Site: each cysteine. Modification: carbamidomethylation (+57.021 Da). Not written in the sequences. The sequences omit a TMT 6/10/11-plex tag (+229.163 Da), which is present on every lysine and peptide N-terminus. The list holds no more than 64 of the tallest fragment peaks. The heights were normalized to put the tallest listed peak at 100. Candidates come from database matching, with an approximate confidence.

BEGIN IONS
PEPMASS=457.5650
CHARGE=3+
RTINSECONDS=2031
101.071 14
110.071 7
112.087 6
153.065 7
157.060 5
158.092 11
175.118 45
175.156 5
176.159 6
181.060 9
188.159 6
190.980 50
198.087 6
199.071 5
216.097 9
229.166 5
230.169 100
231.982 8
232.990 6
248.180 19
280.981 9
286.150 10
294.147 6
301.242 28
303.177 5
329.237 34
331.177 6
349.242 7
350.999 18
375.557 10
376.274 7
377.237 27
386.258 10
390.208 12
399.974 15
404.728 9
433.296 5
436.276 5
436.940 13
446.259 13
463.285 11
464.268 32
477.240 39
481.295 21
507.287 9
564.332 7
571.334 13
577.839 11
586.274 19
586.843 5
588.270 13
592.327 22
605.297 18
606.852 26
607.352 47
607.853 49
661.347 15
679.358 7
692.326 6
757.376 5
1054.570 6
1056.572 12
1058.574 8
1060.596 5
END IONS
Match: FSQSSQSSQR
Reliability: 99%
Modified residues: only the fixed ones
Calculated monoisotopic mass: 1369.6789 Da
Error: -4.2 ppm
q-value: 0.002
Order not fixed by the main ion series: none
Fragment matches: [(101.07, "imm(Q)"), (112.09, "imm(R-NH3)"), (158.09, "y1-NH3"), (175.12, "y1"), (230.17, "cleaved tag"), (286.15, "y2-NH3"), (294.15, "y5-H2O 2+"), (303.18, "y2"), (349.24, "a1"), (377.24, "b1"), (390.21, "y3"), (436.28, "a2"), (446.26, "b2-H2O"), (464.27, "b2"), (477.24, "y4"), (564.33, "a3"), (588.27, "y5-NH3"), (592.33, "b3"), (605.30, "y5"), (661.35, "b4-H2O"), (679.36, "b4"), (692.33, "y6")]

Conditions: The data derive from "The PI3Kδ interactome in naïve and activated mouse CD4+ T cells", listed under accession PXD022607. Sample organism: Mus musculus. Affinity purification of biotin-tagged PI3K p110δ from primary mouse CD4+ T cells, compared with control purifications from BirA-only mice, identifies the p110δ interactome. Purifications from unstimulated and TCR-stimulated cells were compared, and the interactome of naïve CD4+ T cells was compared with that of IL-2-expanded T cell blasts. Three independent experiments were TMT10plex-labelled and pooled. Experimental condition: material: CD4+ T cell blasts; extract: streptavidin affinity purification; mixed: p110δ-AviTag vs control pull-down, unstimulated vs TCR-stimulated. Cleavage enzyme: trypsin. For these measurements the instrument was Q Exactive Plus and fragmentation was done by HCD.